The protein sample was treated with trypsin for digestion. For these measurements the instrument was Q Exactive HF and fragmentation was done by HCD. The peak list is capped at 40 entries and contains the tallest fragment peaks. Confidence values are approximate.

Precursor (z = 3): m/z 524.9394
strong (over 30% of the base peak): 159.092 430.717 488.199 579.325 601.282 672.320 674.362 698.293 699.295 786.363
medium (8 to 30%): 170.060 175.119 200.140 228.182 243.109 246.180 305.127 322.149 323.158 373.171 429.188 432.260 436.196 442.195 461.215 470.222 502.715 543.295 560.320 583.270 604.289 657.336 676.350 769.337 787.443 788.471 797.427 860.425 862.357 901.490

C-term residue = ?
Residue: lysine (K).

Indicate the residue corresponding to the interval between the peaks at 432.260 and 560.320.
Observed 128.060, residue mass 128.059, matched to glutamine (Q).

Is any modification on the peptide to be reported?
No modification to report.

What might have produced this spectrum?
KEDDLANINQWVK, probability 0.99

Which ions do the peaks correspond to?
y2 246.180 | y3 432.260 | y4 560.320 | y5 674.362 | y6 787.443 | y7 901.490 | b3 373.171 | b4 488.199 | b5 601.282 | b6 672.320 | b7 786.363 | y4-NH3 543.295 | y5-NH3 657.336 | b5-H2O 583.270 | b7-NH3 769.337 | int NQ 243.109 | int NQW 429.188 | imm(W) 159.092